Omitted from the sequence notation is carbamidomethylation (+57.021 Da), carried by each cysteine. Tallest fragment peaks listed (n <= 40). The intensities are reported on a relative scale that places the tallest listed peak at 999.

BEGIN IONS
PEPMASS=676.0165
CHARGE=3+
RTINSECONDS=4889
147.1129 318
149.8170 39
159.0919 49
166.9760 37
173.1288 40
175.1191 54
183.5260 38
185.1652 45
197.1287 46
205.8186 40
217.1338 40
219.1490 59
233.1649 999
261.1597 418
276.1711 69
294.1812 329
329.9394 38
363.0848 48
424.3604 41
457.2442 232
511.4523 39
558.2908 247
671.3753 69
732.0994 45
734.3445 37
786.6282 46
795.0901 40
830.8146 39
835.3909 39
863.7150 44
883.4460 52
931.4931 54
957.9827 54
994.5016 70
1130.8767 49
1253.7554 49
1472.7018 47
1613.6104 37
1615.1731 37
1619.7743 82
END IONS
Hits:
* IFVEYRGETPYLTYFK 0.99
Calculated mass: 2025.0248 Da
Precursor error: +1.4 ppm
Matched intensity: 69%
Bonds covered: 8 of 15
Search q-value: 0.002
Measured neutral mass: 2025.028 Da
Residues the ladder does not order: I1-F2, V3-E8, P10-Y11
Fragment assignments:
- 233.16: a2
- 261.16: b2
- 294.18: y2
- 147.11: y1
- 558.29: y4
- 457.24: y3
- 994.50: b8
- 276.17: y2-H2O
- 671.38: y5
- 931.49: y7
- 883.45: y14²⁺

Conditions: Proteins were subjected to digestion with trypsin. The spectra were recorded on Q Exactive.